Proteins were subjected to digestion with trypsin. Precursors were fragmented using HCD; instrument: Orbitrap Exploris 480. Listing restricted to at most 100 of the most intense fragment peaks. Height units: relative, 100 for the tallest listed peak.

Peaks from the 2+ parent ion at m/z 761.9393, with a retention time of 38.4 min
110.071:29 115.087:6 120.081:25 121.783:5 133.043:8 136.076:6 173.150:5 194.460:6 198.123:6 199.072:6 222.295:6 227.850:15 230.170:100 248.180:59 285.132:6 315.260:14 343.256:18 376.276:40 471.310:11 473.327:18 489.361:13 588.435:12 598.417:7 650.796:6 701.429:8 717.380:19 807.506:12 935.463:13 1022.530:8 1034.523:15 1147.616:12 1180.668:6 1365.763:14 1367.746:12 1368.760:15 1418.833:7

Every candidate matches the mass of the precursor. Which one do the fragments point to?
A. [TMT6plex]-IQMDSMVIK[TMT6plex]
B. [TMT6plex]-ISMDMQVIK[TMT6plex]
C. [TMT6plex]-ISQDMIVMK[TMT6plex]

Answer: A

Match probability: 99%
Peak assignments: 230.170 -> whole tag | 376.276 -> y(1) | 717.380 -> b(4) | 343.256 -> b(1) | 1034.523 -> b(7) | 315.260 -> a(1) | 935.463 -> b(6) | 489.361 -> y(2) | 1147.616 -> b(8) | 588.435 -> y(3) | 471.310 -> b(2)